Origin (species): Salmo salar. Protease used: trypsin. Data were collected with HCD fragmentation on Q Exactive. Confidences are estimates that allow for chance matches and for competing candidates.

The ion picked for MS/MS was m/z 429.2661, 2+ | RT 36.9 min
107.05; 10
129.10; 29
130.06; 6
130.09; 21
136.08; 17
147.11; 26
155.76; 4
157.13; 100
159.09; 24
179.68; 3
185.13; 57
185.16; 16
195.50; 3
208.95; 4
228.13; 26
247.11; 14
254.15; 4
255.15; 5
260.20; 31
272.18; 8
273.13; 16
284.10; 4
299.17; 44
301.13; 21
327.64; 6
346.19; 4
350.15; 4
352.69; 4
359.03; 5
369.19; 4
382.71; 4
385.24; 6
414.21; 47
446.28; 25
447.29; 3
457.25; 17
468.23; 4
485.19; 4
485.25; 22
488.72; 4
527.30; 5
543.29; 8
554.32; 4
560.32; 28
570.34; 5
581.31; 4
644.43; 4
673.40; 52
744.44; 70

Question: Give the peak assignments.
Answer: 129.10 (y(1)-H2O+) | 130.09 (y(1)-NH3+) | 147.11 (y(1)+) | 157.13 (a(2)+) | 159.09 (imm W) | 185.13 (b(2)+) | 228.13 (int IN) | 260.20 (y(2)+) | 273.13 (int NW-CO) | 299.17 (int AIN) | 301.13 (int NW) | 414.21 (int INW) | 446.28 (y(3)+) | 485.25 (int AINW) | 527.30 (int INWL) | 543.29 (y(4)-NH3+) | 560.32 (y(4)+) | 581.31 (b(5)-NH3+) | 673.40 (y(5)+) | 744.44 (y(6)+)

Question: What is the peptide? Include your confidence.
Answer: IAINWLK
Confidence: very high

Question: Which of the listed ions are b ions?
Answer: b2.